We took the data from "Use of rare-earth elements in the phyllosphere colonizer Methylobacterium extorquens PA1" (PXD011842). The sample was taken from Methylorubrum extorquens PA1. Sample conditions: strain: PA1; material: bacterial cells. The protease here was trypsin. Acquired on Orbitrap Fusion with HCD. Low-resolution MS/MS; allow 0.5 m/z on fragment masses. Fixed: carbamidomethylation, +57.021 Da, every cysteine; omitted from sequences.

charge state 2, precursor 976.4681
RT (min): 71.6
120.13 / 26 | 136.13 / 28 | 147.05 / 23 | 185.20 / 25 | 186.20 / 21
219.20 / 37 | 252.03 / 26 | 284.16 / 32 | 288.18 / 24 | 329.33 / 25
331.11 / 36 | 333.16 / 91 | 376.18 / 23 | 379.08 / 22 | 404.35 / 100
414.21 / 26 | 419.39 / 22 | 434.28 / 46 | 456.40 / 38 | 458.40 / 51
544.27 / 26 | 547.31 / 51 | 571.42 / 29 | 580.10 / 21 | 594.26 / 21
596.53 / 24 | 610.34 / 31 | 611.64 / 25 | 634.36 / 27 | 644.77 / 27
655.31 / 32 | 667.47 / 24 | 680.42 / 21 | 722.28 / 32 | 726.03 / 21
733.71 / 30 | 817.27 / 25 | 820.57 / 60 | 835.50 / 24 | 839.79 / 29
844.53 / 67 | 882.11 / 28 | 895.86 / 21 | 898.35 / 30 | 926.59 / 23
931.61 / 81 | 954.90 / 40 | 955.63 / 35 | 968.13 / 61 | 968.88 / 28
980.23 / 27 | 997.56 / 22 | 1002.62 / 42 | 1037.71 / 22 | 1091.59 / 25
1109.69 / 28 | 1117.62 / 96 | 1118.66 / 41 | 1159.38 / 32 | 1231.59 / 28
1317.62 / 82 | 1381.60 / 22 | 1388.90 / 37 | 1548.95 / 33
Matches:
* FANACASLDASPAELTWK: confident, 99%
Modified residues: only the fixed ones; Molecular formula: C86H130N22O28S; Precursor error: +3.6 ppm; Bond coverage: 12 of 17; Stretches of unproven order: F1-A2, N3-A4, P12-E14, T16-W17
Fragment matches: 147.05 = y1, 219.20 = b2, 333.16 = b3 or y2, 376.18 = a4, 404.35 = b4, 434.28 = y3, 547.31 = y4, 722.28 = b7, 817.27 = b8-H2O, 835.50 = b8, 844.53 = y7, 931.61 = y8, 1002.62 = y9, 1091.59 = b11-NH3, 1117.62 = y10, 1118.66 = y10 isotope, 1317.62 = y12, 1388.90 = y13, 1548.95 = y14